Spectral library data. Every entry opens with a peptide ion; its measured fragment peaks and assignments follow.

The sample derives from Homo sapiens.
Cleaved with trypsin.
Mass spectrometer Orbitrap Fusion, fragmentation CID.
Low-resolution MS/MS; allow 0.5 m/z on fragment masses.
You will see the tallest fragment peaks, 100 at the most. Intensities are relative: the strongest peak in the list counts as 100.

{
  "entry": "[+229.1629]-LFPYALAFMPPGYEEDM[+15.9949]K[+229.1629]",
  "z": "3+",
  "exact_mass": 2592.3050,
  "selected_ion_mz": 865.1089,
  "peakList": [[656.0, 100.0, "y9²⁺"], [577.1, 48.9, "b8²⁺"], [503.4, 48.8, "b7²⁺"], [756.5, 42.7], [1310.6, 42.1, "y9"], [1283.8, 28.1, "b9"], [1311.6, 23.6, "y9 M+1"], [1284.7, 22.0, "b9 M+1"], [800.0, 21.0], [856.5, 19.5], [467.9, 14.9, "b6²⁺"], [642.5, 13.9, "b9²⁺"], [765.4, 13.2], [821.3, 9.4, "b5 or y12-H2O²⁺"], [1152.9, 7.3], [721.5, 7.2, "y10²⁺"], [849.4, 6.9], [665.5, 6.1], [1045.9, 5.6], [1005.6, 5.5, "b7"], [1033.2, 5.4], [774.8, 5.0], [1213.6, 4.9, "y8"], [715.9, 4.7], [853.2, 4.5], [976.0, 4.3], [1006.6, 4.0, "b7 M+1"], [1441.5, 3.9], [411.2, 3.8], [891.2, 3.5], [975.2, 3.5], [1312.6, 3.4], [850.3, 3.3], [847.4, 3.2], [999.2, 3.1], [937.8, 3.1], [896.3, 3.1], [1285.7, 3.0], [534.4, 2.9], [787.4, 2.8], [822.6, 2.7], [706.9, 2.7], [657.8, 2.7], [844.2, 2.6], [934.5, 2.6, "b6"], [822.0, 2.5], [1046.7, 2.5], [623.7, 2.3], [646.9, 2.2, "y9-H2O²⁺"], [767.4, 2.2, "y4"], [1214.5, 2.2, "y8 M+1"], [750.3, 2.2], [1182.9, 2.1], [841.1, 2.1], [932.5, 2.1], [1032.3, 2.0], [655.1, 2.0], [829.8, 2.0], [1031.4, 2.0], [376.1, 1.9], [846.2, 1.9], [977.0, 1.9], [722.5, 1.9], [854.4, 1.9], [1034.0, 1.8], [1329.8, 1.8], [795.8, 1.8], [812.3, 1.8], [947.6, 1.7], [843.5, 1.7], [834.4, 1.6], [798.8, 1.6], [688.9, 1.6], [690.8, 1.6], [708.0, 1.6], [1442.7, 1.6], [970.5, 1.5], [523.3, 1.5], [1159.6, 1.5], [1286.6, 1.5], [630.5, 1.4], [878.8, 1.4], [1116.5, 1.4], [463.2, 1.4], [1154.1, 1.4], [818.3, 1.3], [647.7, 1.3], [1030.7, 1.3], [801.2, 1.3], [810.9, 1.3], [879.8, 1.3], [672.6, 1.3], [809.6, 1.3], [845.6, 1.3], [1071.7, 1.3], [968.0, 1.3], [1215.9, 1.3], [490.3, 1.2], [794.4, 1.2], [831.9, 1.2]]
}
Match probability: 99%

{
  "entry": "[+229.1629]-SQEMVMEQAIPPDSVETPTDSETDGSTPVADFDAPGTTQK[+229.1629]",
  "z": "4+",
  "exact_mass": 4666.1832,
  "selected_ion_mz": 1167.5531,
  "peakList": [[1647.0, 100.0], [1376.7, 40.4, "b10"], [1377.7, 23.8, "b10 M+1"], [632.4, 20.3, "b9²⁺"], [633.2, 12.3], [1092.3, 9.7], [804.4, 9.4, "b5"], [1378.7, 9.3], [860.5, 9.1, "y6"], [1284.1, 8.7, "y23²⁺"], [689.4, 7.8, "y4-NH3"], [1637.7, 6.3], [1086.4, 6.1], [788.5, 5.5, "y13²⁺"], [935.4, 5.4, "b6"], [1216.8, 5.3], [688.7, 5.3], [430.7, 4.6], [705.6, 3.9, "b4"], [839.1, 3.6, "y14²⁺"], [1263.7, 3.5, "b9"], [1334.6, 3.4, "y24²⁺"], [805.5, 3.4, "b5 M+1"], [1098.8, 3.2], [1716.8, 3.0], [726.4, 3.0], [1448.7, 3.0], [861.6, 3.0, "y6 M+1"], [1399.0, 2.9, "y25²⁺"], [789.5, 2.7], [1638.4, 2.6], [1399.8, 2.6], [936.3, 2.5, "b6 M+1"], [1379.8, 2.4], [1380.9, 2.4], [1649.4, 2.4], [931.5, 2.4, "y7"], [1648.8, 2.4], [1335.3, 2.4], [625.1, 2.2], [690.5, 2.2], [1905.3, 2.2], [1046.7, 1.9], [1598.5, 1.9], [1193.6, 1.8], [1064.6, 1.7], [1699.6, 1.7], [911.2, 1.7], [1615.6, 1.7], [574.2, 1.7], [431.4, 1.7], [1114.8, 1.7], [1717.8, 1.6], [1375.7, 1.6], [1309.6, 1.5], [466.2, 1.5], [1256.9, 1.4], [1576.7, 1.4], [1575.8, 1.4], [532.8, 1.4], [1492.1, 1.4], [1344.9, 1.4], [1472.6, 1.4], [1577.6, 1.3], [862.7, 1.3], [1700.6, 1.3], [1264.6, 1.2, "b9 M+1"], [1127.6, 1.2], [1151.9, 1.2], [1265.8, 1.2], [1098.0, 1.2], [1047.9, 1.2], [1065.6, 1.2], [1703.3, 1.2], [468.3, 1.2], [1208.5, 1.2], [1217.6, 1.1], [1704.2, 1.1], [706.8, 1.1, "b4 M+1"], [1698.7, 1.1], [1308.6, 1.1], [1718.7, 1.1], [1617.5, 1.1], [1912.9, 1.1], [1123.8, 1.1], [1136.0, 1.1], [1336.1, 1.0], [1207.6, 1.0], [1528.6, 1.0]]
}
Match probability: 99%